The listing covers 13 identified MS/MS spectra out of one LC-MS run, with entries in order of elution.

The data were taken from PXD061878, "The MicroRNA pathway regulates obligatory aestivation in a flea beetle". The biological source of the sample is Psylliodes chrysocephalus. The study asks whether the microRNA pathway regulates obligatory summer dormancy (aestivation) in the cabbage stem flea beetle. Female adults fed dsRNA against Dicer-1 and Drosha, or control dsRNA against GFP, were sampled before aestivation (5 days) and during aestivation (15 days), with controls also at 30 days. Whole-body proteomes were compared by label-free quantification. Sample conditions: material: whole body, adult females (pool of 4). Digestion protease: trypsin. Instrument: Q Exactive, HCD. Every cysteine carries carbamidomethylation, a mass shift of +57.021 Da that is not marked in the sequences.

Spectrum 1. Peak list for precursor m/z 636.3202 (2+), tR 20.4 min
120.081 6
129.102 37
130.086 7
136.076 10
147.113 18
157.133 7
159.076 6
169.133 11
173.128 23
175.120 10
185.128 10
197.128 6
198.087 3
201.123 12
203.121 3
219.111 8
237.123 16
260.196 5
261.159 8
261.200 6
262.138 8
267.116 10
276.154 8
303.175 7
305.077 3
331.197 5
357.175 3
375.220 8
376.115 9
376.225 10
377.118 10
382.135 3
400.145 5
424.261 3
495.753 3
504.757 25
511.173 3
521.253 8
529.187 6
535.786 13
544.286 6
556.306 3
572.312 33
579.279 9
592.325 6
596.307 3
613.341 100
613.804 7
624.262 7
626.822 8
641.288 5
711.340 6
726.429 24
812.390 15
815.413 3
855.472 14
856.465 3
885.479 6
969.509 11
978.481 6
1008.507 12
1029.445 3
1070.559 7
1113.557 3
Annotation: 175.12 y(1) +R, 303.18 y(2) +Q, 613.34 y(5) +PNV, 726.43 y(6) +L, 855.47 y(7) +E, 969.51 y(8) +N, 1113.56 y(10) +GS, 159.08 b(2) +GT, 596.31 y(5)-NH3, 198.09 b(3)-H2O, 400.15 b(5)-NH3, 529.19 b(6)-NH3, 641.29 b(7)-H2O, 357.18 internal NEL
Sequences that fit:
#1 GTGSNELPNVQR [firm, 99%]
Chemical formula: C51H86N18O20 | Theoretical neutral mass: 1270.6266 Da | Backbone bonds with an ion: 7 of 11

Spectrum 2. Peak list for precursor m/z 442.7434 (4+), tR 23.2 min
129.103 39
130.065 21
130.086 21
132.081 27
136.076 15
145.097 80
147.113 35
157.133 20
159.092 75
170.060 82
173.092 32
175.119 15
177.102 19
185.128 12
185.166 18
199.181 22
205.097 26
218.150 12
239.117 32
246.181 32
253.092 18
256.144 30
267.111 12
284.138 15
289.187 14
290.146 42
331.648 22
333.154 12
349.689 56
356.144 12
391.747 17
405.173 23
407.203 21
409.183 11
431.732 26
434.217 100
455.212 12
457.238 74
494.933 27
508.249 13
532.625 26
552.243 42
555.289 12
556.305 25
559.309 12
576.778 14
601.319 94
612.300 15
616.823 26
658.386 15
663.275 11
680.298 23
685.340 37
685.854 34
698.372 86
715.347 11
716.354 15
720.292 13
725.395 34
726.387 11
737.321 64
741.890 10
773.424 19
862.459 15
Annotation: 147.11 y(1) +K, 218.15 y(2) +A, 289.19 y(3) +A, 145.10 y(3)^2, 555.29 y(5) +HE, 725.40 y(7) +GL, 862.46 y(8) +H, 431.73 y(8)^2, 559.31 y(11)^2 +GVV, 616.82 y(12)^2 +D, 457.24 y(13)^3 +H, 741.89 y(14)^2 +I, 494.93 y(14)^3, 532.63 y(15)^3 +L, 556.31 y(16)^3 +A, 173.09 b(2) +TA, 129.10 y(1)-H2O, 130.09 y(1)-NH3, 409.18 internal HDGV
Sequences that fit:
#1 TALIHDGVVHGLHEAAK [firm, 99%]
Chemical formula: C78H126N24O23 | Theoretical neutral mass: 1766.9428 Da | Backbone bonds with an ion: 12 of 16

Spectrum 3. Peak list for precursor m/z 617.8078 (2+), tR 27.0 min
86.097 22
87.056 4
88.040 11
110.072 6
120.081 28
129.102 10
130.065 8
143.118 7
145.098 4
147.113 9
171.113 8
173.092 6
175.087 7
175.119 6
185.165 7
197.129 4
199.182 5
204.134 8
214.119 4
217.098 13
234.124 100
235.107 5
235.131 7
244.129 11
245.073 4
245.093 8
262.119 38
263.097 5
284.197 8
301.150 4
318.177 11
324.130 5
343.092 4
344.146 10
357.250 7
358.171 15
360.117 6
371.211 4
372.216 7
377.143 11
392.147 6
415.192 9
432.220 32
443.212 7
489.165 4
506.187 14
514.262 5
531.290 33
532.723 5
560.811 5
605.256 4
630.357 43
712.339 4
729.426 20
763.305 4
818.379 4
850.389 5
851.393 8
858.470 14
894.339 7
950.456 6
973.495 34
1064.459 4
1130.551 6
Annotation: 147.11 y(1) +K, 204.13 y(2) +G, 318.18 y(3) +N, 432.22 y(4) +N, 531.29 y(5) +V, 630.36 y(6) +V, 729.43 y(7) +V, 858.47 y(8) +E, 973.50 y(9) +D, 262.12 b(2) +NF, 377.14 b(3) +D, 506.19 b(4) +E, 605.26 b(5) +V, 129.10 y(1)-H2O, 301.15 y(3)-NH3, 415.19 y(4)-NH3, 514.26 y(5)-NH3, 245.09 b(2)-NH3, 360.12 b(3)-NH3, 489.17 b(4)-NH3, 87.06 a(1), 234.12 a(2), 214.12 internal VN, 344.15 internal DEV, 392.15 internal FDE, 443.21 internal DEVV, 88.04 immonium D, 120.08 immonium F
Sequences that fit:
#1 NFDEVVVNNGK [firm, 99%]
Chemical formula: C53H83N15O19 | Theoretical neutral mass: 1233.5990 Da | Backbone bonds with an ion: 9 of 10

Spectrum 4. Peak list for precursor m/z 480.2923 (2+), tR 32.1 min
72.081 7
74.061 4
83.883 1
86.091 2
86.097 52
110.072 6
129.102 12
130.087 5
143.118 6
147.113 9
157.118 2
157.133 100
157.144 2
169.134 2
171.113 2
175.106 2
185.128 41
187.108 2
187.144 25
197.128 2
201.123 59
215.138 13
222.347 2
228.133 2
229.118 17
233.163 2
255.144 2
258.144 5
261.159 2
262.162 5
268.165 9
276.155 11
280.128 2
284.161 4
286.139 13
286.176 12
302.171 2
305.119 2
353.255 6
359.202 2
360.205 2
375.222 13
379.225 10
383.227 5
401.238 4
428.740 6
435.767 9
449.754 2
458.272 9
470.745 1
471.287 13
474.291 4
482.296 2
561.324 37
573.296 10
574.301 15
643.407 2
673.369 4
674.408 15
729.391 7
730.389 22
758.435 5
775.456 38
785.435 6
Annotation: 147.11 y(1) +K, 276.16 y(2) +E, 375.22 y(3) +V, 474.29 y(4) +V, 561.32 y(5) +S, 674.41 y(6) +I, 775.46 y(7) +T, 185.13 b(2) +AL, 286.18 b(3) +T, 129.10 y(1)-H2O, 130.09 y(1)-NH3, 258.14 y(2)-H2O, 758.44 y(7)-NH3, 379.23 y(7)-H2O^2, 435.77 y(8)-H2O^2, 268.17 b(3)-H2O, 157.13 a(2), 471.29 precursor-H2O^2, 187.11 internal SV, 187.14 internal LT-CO, 197.13 internal LT-H2O, 201.12 internal IS, 215.14 internal LT, 229.12 internal VE, 284.16 internal TIS-H2O, 302.17 internal TIS, 401.24 internal TISV, 72.08 immonium V, 74.06 immonium T, 86.10 immonium L/I
Sequences that fit:
#1 ALTISVVEK [firm, 99%]
Chemical formula: C43H78N10O14 | Theoretical neutral mass: 958.5699 Da | Backbone bonds with an ion: 7 of 8

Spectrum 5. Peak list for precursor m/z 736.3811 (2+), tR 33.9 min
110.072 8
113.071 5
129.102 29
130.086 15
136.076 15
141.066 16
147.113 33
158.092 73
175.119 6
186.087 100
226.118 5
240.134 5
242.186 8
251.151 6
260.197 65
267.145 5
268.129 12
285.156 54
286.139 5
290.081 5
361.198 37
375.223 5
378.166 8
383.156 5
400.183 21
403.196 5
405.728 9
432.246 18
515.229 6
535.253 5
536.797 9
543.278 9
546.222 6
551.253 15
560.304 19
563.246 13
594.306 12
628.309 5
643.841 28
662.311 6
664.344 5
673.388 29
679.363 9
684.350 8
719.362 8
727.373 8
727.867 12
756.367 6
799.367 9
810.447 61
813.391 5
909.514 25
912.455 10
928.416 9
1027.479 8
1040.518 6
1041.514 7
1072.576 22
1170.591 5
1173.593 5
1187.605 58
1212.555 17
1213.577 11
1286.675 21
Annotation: 147.11 y(1) +K, 260.20 y(2) +L, 375.22 y(3) +D, 432.25 y(4) +G, 560.30 y(5) +Q, 673.39 y(6) +L, 810.45 y(7) +H, 405.73 y(7)^2, 909.51 y(8) +V, 1072.58 y(9) +Y, 536.80 y(9)^2, 1187.61 y(10) +D, 594.31 y(10)^2, 1286.68 y(11) +V, 643.84 y(11)^2, 679.36 y(12)^2 +A, 186.09 b(2) +NA, 285.16 b(3) +V, 400.18 b(4) +D, 563.25 b(5) +Y, 662.31 b(6) +V, 799.37 b(7) +H, 912.46 b(8) +L, 1040.52 b(9) +Q, 1212.56 b(11) +GD, 129.10 y(1)-H2O, 130.09 y(1)-NH3, 242.19 y(2)-H2O, 543.28 y(5)-NH3, 267.15 b(3)-H2O, 268.13 b(3)-NH3, 383.16 b(4)-NH3, 546.22 b(5)-NH3, 158.09 a(2), 535.25 a(5), 727.37 precursor-H2O^2, 727.87 precursor-NH3^2, 251.15 internal HL, 286.14 internal AVD, 378.17 internal VDY, 515.23 internal DYVH, 110.07 immonium H, 136.08 immonium Y, 1041.51 b(9)+i
Sequences that fit:
#1 NAVDYVHLQGDLK [firm, 99%]
Chemical formula: C65H102N18O21 | Theoretical neutral mass: 1470.7467 Da | Backbone bonds with an ion: 12 of 12

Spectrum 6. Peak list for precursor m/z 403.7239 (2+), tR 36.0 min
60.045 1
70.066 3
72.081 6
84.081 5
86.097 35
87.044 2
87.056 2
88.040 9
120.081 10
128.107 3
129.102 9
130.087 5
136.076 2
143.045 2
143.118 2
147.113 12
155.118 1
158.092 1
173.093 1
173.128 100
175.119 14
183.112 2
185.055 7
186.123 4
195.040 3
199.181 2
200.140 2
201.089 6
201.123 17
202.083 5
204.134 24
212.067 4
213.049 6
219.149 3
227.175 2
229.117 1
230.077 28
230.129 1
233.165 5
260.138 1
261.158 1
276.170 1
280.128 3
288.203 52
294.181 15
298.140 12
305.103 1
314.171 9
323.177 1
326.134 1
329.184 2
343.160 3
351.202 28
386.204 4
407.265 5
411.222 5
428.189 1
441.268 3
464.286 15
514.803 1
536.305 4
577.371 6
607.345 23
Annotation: 147.11 y(1) +K, 204.13 y(2) +G, 351.20 y(3) +F, 464.29 y(4) +L, 577.37 y(5) +I, 230.08 b(2) +DN, 343.16 b(3) +I, 129.10 y(1)-H2O, 130.09 y(1)-NH3, 186.12 y(2)-H2O, 212.07 b(2)-H2O, 213.05 b(2)-NH3, 326.13 b(3)-NH3, 88.04 a(1), 202.08 a(2), 84.08 immonium K-NH3, 86.10 immonium L/I, 87.06 immonium N, 120.08 immonium F
Sequences that fit:
#1 DNILFGK [firm, 99%]
Chemical formula: C37H59N9O11 | Theoretical neutral mass: 805.4334 Da | Backbone bonds with an ion: 5 of 6

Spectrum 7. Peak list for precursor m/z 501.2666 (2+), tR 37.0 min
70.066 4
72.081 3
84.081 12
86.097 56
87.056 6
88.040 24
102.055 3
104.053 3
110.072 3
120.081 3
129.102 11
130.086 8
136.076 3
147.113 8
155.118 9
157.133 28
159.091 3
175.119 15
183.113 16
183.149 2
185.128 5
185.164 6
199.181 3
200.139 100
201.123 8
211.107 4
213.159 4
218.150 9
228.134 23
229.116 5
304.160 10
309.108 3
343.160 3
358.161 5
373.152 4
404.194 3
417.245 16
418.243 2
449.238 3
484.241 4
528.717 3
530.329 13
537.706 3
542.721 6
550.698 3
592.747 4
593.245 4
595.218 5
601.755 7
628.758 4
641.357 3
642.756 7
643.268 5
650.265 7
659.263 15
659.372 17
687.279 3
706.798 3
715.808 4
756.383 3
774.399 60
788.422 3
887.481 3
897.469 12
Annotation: 175.12 y(1) +R, 304.16 y(2) +E, 417.25 y(3) +I, 530.33 y(4) +L, 659.37 y(5) +E, 774.40 y(6) +D, 887.48 y(7) +L, 228.13 b(2) +NL, 343.16 b(3) +D, 641.36 y(5)-H2O, 756.38 y(6)-H2O, 211.11 b(2)-NH3, 87.06 a(1), 200.14 a(2), 201.12 internal LD-CO, 229.12 internal LD, 358.16 internal LDE, 86.10 immonium L/I, 88.04 immonium D, 102.06 immonium E
Sequences that fit:
#1 NLDELIER [firm, 99%]
Chemical formula: C42H72N12O16 | Theoretical neutral mass: 1000.5189 Da | Backbone bonds with an ion: 7 of 7

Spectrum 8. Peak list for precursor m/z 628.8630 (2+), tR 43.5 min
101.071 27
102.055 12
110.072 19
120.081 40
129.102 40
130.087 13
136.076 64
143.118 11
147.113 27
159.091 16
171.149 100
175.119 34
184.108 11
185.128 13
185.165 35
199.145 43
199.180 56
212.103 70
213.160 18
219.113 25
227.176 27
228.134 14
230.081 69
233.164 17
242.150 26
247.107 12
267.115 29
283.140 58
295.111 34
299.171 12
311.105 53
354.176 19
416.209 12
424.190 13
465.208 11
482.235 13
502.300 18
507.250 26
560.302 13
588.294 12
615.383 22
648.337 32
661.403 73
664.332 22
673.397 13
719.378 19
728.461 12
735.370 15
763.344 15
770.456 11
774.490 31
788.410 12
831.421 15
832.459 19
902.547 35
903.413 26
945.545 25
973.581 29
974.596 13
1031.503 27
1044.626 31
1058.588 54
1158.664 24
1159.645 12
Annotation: 147.11 y(1) +K, 502.30 y(4) +NQL, 615.38 y(5) +L, 728.46 y(6) +I, 1058.59 y(9) +SDQ, 199.15 b(2) +VV, 129.10 y(1)-H2O, 130.09 y(1)-NH3, 171.15 a(2), 101.07 immonium Q
Sequences that fit:
#1 VVSDQILNQLK [good, 90%]
Chemical formula: C55H97N15O18 | Theoretical neutral mass: 1255.7136 Da | Backbone bonds with an ion: 5 of 10
Probable co-eluting peptide: PNAAQLPIIYR [z=2] - 175.12 y(1), 212.10 b(2), 283.14 b(3), 354.18 b(4), 482.24 b(5), 661.40 y(5), 774.49 y(6), 902.55 y(7), 973.58 y(8), 1044.63 y(9), 1158.66 y(10)

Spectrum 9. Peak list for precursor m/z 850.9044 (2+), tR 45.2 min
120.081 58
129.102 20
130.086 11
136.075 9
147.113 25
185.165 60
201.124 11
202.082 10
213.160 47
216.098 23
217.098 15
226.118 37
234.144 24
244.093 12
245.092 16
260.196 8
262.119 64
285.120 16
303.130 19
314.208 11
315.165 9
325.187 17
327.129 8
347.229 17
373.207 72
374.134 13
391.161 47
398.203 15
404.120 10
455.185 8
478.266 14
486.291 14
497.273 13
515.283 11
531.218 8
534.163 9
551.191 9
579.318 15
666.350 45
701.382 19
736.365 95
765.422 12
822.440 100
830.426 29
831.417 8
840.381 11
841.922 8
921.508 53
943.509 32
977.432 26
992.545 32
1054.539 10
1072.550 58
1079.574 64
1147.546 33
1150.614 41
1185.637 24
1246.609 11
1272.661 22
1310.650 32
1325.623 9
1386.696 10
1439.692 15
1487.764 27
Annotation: 147.11 y(1) +K, 234.14 y(2) +S, 347.23 y(3) +L, 478.27 y(4) +M, 579.32 y(5) +T, 666.35 y(6) +S, 765.42 y(7) +V, 822.44 y(8) +G, 921.51 y(9) +V, 992.55 y(10) +A, 1079.57 y(11) +S, 1150.61 y(12) +A, 1310.65 y(13) +C, 1439.69 y(14) +E, 262.12 b(2) +FN, 391.16 b(3) +E, 551.19 b(4) +C, 129.10 y(1)-H2O, 130.09 y(1)-NH3, 245.09 b(2)-NH3, 374.13 b(3)-NH3, 534.16 b(4)-NH3, 201.12 internal LS, 216.10 internal NE-CO, 244.09 internal NE, 315.17 internal SAVG, 404.12 internal NEC, 120.08 immonium F
Sequences that fit:
#1 FNECASAVGVSTMLSK [firm, 99%]
Chemical formula: C71H117N19O25S2 | Theoretical neutral mass: 1699.7909 Da | Backbone bonds with an ion: 14 of 15

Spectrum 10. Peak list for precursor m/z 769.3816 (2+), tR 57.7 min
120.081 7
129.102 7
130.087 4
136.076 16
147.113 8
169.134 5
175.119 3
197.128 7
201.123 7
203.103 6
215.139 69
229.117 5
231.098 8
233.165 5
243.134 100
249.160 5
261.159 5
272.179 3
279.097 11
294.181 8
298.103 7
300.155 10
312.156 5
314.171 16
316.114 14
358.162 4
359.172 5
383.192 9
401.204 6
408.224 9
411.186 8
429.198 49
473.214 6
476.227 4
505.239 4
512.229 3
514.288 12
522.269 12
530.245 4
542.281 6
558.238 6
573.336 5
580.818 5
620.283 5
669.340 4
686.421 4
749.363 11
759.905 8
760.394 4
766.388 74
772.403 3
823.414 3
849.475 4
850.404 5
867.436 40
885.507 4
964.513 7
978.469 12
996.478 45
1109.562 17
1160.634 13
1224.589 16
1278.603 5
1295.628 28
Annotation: 147.11 y(1) +K, 294.18 y(2) +F, 408.22 y(3) +N, 522.27 y(4) +N, 669.34 y(5) +F, 766.39 y(6) +P, 867.44 y(7) +T, 996.48 y(8) +E, 1109.56 y(9) +I, 1224.59 y(10) +D, 1295.63 y(11) +A, 243.13 b(2) +LE, 314.17 b(3) +A, 429.20 b(4) +D, 542.28 b(5) +I, 129.10 y(1)-H2O, 130.09 y(1)-NH3, 505.24 y(4)-NH3, 749.36 y(6)-NH3, 850.40 y(7)-NH3, 978.47 y(8)-H2O, 1278.60 y(11)-NH3, 411.19 b(4)-H2O, 215.14 a(2), 401.20 a(4), 514.29 a(5), 201.12 internal DI-CO, 203.10 internal ET-CO, 229.12 internal DI, 231.10 internal ET, 298.10 internal EAD-H2O, 300.16 internal ADI, 316.11 internal EAD, 358.16 internal DIE, 359.17 internal PFN, 473.21 internal PFNN, 620.28 internal PFNNF, 120.08 immonium F
Sequences that fit:
#1 LEADIETPFNNFK [firm, 99%]
Chemical formula: C70H104N16O23 | Theoretical neutral mass: 1536.7460 Da | Backbone bonds with an ion: 11 of 12

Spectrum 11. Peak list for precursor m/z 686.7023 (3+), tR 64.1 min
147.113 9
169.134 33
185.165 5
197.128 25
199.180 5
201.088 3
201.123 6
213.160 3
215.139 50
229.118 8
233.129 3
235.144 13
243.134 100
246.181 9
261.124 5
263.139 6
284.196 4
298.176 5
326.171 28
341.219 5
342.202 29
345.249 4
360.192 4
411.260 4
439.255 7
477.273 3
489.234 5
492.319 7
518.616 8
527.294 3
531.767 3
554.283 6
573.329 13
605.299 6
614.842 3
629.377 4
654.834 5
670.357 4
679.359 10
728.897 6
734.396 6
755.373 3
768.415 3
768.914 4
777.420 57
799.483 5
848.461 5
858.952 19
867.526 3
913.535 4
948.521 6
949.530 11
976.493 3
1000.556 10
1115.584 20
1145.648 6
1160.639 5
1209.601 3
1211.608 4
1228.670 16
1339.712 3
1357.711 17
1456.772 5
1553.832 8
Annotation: 147.11 y(1) +K, 246.18 y(2) +V, 345.25 y(3) +V, 492.32 y(4) +F, 629.38 y(5) +H, 799.48 y(7) +LG, 1000.56 y(9) +SN, 1115.58 y(10) +D, 1228.67 y(11) +I, 614.84 y(11)^2, 1357.71 y(12) +E, 679.36 y(12)^2, 1456.77 y(13) +V, 728.90 y(13)^2, 1553.83 y(14) +P, 777.42 y(14)^2, 858.95 y(15)^2 +Y, 243.13 b(2) +IE, 342.20 b(3) +V, 1339.71 y(12)-H2O, 670.36 y(12)-H2O^2, 768.42 y(14)-H2O^2, 215.14 a(2), 169.13 internal PV-CO, 197.13 internal PV, 201.12 internal EV-CO, 229.12 internal EV, 233.13 internal YP-CO, 235.14 internal VY-CO, 261.12 internal YP, 263.14 internal VY, 326.17 internal PVE, 360.19 internal VYP, 439.26 internal PVEI, 489.23 internal EVYP, 554.28 internal PVEID, 768.91 y(14)-H2O^2+i
Sequences that fit:
#1 IEVYPVEIDSNLGHFVVK [firm, 99%]
Chemical formula: C96H148N22O28 | Theoretical neutral mass: 2057.0833 Da | Backbone bonds with an ion: 14 of 17

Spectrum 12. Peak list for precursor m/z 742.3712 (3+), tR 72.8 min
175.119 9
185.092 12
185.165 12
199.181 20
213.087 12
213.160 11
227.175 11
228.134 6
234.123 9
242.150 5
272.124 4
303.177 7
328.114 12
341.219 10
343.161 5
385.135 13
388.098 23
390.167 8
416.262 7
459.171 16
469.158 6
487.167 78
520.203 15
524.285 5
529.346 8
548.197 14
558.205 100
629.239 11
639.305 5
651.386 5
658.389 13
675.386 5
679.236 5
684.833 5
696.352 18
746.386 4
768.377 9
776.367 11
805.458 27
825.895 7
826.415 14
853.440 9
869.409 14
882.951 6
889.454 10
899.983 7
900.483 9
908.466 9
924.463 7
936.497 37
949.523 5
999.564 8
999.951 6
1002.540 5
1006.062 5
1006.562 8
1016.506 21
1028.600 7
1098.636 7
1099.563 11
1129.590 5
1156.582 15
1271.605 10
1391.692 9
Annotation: 175.12 y(1) +R, 524.29 y(4) +YVS, 639.31 y(5) +D, 776.37 y(6) +H, 889.45 y(7) +L, 1002.54 y(8) +I, 1391.69 y(11) +PYE, 696.35 y(11)^2, 768.38 y(13)^2 +GS, 825.90 y(14)^2 +D, 869.41 y(15)^2 +S, 999.95 y(17)^2 +NF, 227.18 b(2) +LL, 341.22 b(3) +N, 199.18 a(2)
Sequences that fit:
#1 LLNFSDGSPYEILHDYVSR [firm, 99%]
Chemical formula: C101H149N25O32 | Theoretical neutral mass: 2224.0800 Da | Backbone bonds with an ion: 12 of 18

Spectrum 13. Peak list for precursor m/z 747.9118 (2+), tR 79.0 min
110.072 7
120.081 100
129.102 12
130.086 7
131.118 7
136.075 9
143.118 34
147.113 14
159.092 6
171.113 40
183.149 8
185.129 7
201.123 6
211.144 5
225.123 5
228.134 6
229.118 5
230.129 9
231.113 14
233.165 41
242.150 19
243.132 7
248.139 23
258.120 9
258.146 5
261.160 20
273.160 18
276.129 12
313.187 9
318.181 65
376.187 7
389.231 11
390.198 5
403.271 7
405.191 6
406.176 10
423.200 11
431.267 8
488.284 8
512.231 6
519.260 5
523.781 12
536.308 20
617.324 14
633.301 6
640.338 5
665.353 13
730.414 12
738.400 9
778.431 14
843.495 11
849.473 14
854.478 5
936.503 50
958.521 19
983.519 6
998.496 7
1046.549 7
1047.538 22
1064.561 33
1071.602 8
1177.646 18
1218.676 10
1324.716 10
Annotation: 147.11 y(1) +K, 536.31 y(4) +FLE, 665.35 y(5) +E, 778.43 y(6) +L, 849.47 y(7) +A, 936.50 y(8) +S, 1064.56 y(9) +Q, 1177.65 y(10) +L, 1324.72 y(11) +F, 171.11 b(2) +AV, 318.18 b(3) +F, 431.27 b(4) +L, 129.10 y(1)-H2O, 130.09 y(1)-NH3, 258.15 y(2)-H2O, 1046.55 y(9)-H2O, 1047.54 y(9)-NH3, 523.78 y(9)-H2O^2, 143.12 a(2), 403.27 a(4), 185.13 internal AL, 225.12 internal LE-H2O, 233.17 internal FL-CO, 242.15 internal LQ, 243.13 internal LE, 261.16 internal FL, 488.28 internal VFLQ, 120.08 immonium F
Sequences that fit:
#1 AVFLQSALEFLEK [firm, 99%]
Chemical formula: C71H111N15O20 | Theoretical neutral mass: 1493.8130 Da | Backbone bonds with an ion: 9 of 12